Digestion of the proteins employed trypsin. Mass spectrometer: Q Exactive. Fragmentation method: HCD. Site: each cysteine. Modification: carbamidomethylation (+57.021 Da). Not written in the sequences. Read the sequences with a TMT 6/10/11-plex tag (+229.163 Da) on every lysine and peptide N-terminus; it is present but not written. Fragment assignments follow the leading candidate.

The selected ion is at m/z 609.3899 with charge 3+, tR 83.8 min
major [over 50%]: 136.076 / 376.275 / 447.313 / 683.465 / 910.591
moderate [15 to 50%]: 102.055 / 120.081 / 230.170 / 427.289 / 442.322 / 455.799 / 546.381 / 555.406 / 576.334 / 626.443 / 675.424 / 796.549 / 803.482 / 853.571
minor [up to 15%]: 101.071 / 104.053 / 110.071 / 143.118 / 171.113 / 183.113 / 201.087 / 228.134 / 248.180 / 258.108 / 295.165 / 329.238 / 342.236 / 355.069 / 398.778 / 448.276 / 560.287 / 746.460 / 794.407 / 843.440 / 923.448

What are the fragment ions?
immonium E (102.055), int(GL-CO) (143.118), int(GL) (171.113), int(AE) (201.087), int(GLG) (228.134), intact tag (230.170), int(GAE) (258.108), b1+ (329.238), y1+ (376.275), b2+ (442.322), y2+ (447.313), y3+ (546.381), b3+ (555.406), b4+ (626.443), y4+ (675.424), b5+ (683.465), y5+ (746.460), b6+ (796.549), y6+ (803.482), b7+ (853.571), b8+ (910.591)

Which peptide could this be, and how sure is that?
VLLAGLGGLGAEVAK 99%